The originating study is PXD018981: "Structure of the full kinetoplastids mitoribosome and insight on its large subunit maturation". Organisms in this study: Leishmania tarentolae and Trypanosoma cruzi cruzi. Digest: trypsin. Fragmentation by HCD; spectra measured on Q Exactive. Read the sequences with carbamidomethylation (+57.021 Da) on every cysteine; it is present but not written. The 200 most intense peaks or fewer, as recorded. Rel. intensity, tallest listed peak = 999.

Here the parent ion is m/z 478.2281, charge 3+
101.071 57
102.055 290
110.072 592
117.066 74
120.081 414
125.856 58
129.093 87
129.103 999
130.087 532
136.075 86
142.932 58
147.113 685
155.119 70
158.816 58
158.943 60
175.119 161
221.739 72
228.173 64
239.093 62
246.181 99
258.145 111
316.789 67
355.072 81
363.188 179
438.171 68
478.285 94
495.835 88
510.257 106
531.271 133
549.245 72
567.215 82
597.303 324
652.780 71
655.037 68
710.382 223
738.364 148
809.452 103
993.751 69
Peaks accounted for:
  147.113 y1 +K
  363.188 y3 +SE
  510.257 y4 +F
  738.364 y6 +DL
  129.103 y1-H2O
  130.087 y1-NH3
  258.145 y2-H2O
  549.245 b5-NH3
  438.171 int. ADNH
  102.055 imm. E
  110.072 imm. H
  120.081 imm. F
Candidate: KADNHEDLFSEK (90%)
Error: -0.4 ppm; Share of listed intensity explained: 63%; Bond coverage: 4 of 11; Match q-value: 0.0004; Taxon: Leishmania tarentolae; Stretches of unproven order: K1-E6, D7-L8, S10-E11